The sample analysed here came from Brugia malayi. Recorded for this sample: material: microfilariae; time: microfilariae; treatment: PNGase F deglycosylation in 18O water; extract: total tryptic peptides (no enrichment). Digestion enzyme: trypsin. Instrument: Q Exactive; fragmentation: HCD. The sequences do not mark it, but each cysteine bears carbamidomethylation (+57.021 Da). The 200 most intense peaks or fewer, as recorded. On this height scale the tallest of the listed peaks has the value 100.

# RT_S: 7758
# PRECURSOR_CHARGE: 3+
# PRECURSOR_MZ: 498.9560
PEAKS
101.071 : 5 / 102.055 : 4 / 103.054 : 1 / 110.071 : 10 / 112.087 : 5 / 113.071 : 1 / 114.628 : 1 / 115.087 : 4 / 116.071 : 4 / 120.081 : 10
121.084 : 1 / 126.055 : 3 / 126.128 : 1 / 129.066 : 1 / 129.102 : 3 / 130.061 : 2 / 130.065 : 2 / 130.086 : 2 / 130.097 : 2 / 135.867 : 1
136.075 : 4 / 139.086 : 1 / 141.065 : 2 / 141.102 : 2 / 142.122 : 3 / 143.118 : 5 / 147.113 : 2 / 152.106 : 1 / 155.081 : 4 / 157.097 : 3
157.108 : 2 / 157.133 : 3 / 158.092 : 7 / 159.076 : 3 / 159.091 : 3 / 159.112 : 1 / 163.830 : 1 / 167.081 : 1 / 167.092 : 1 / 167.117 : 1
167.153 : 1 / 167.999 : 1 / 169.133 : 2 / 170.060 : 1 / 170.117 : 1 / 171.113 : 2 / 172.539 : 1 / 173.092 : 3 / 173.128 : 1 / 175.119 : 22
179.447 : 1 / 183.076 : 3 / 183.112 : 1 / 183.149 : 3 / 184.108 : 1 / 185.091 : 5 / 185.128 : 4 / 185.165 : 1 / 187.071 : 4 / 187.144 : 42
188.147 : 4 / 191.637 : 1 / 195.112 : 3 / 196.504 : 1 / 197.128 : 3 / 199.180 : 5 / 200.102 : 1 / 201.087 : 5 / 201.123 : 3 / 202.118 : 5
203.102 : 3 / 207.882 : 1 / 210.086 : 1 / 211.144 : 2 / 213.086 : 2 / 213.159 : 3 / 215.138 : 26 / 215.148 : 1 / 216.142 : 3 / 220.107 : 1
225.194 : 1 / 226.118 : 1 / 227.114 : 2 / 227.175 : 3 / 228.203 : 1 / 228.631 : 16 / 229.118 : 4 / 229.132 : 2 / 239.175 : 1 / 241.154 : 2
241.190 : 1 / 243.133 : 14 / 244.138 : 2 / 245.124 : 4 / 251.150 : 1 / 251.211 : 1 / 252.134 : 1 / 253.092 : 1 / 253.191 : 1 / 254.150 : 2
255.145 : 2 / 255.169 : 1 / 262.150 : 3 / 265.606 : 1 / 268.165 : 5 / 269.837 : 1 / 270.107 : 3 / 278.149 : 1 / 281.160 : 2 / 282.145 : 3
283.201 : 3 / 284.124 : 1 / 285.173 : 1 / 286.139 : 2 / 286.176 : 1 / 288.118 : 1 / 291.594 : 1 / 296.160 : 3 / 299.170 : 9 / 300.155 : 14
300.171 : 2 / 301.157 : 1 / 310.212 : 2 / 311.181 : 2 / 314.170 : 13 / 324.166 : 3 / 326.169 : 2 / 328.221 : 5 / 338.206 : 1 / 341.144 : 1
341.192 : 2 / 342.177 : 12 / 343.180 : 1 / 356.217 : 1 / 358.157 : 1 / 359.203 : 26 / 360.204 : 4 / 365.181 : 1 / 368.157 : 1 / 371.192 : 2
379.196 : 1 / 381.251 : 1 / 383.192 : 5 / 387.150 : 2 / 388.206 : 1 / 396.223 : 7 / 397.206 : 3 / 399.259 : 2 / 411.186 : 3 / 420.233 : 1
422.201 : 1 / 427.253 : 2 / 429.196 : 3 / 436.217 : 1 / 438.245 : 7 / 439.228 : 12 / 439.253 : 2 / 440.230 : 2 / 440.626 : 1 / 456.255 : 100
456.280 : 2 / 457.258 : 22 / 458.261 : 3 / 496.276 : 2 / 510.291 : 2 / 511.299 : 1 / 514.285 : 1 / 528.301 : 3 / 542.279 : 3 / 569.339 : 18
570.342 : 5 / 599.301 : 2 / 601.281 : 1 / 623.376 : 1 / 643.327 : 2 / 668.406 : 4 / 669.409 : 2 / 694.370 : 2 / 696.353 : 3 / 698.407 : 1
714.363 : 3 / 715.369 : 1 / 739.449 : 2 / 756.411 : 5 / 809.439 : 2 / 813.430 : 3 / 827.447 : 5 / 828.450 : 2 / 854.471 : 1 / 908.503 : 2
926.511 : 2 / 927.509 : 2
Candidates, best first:
  TLLEALDAVIPPSR: near certain
Error: +0.6 ppm
Bonds covered: 11 of 13
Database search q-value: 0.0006
Protein match: Elongation factor 1-alpha (Bm5195, A0A1I9G191)
Protein positions: 227-240
Organism: Brugia malayi
Observed mass: 1493.846 Da
Annotation: 102.06 [Imm-E], 112.09 [Imm-R-NH3], 143.12 [int AV-CO], 157.10 [int PS-CO], 157.11 [y1-H2O], 157.13 [int AL-CO], 158.09 [y1-NH3], 159.08 [int DA-CO], 167.08 [int PS-H2O], 167.12 [int PP-CO], 171.11 [int AV], 173.09 [int EA-CO], 175.12 [y1], 183.08 [int EA-H2O], 183.15 [int IP-CO], 185.09 [int PS], 185.13 [int AL], 185.17 [int VI-CO], 187.07 [int DA], 187.14 [a2], 188.15 [a2 iso1], 195.11 [int PP], 197.13 [b2-H2O], 199.18 [int LL-CO], 201.09 [int EA], 201.12 [int LD-CO], 211.14 [int IP], 213.16 [int VI], 215.14 [b2], 216.14 [b2 iso1], 227.18 [int LL], 228.63 [y4++], 229.12 [int LD], 229.13 [y4++ iso1], 243.13 [int LE], 244.14 [y2-H2O], 245.12 [y2-NH3], 262.15 [y2], 282.15 [int PPS], 285.17 [y5++], 286.14 [int DAV], 296.16 [int LEA-H2O], 300.16 [int ALD], 301.16 [int ALD iso1], 310.21 [b3-H2O], 314.17 [int LEA], 328.22 [b3], 338.21 [int LLE-H2O], 341.19 [y3-H2O], 342.18 [y3-NH3], 343.18 [y3-NH3 iso1], 356.22 [int LLE], 359.20 [y3], 360.20 [y3 iso1], 371.19 [int ALDA], 381.25 [int AVIP], 427.25 [int LLEA], 429.20 [int EALD], 438.25 [y4-H2O], 439.23 [y4-NH3], 440.23 [y4-NH3 iso1], 456.26 [y4], 457.26 [y4 iso1], 458.26 [y4 iso2], 510.29 [b5-H2O], 511.30 [b5-H2O iso1], 528.30 [b5], 569.34 [y5], 570.34 [y5 iso1], 623.38 [b6-H2O], 668.41 [y6], 669.41 [y6 iso1], 739.45 [y7], 756.41 [b7], 809.44 [b8-H2O], 827.45 [b8], 828.45 [b8 iso1], 854.47 [y8], 908.50 [b9-H2O], 926.51 [b9], 927.51 [b9 iso1]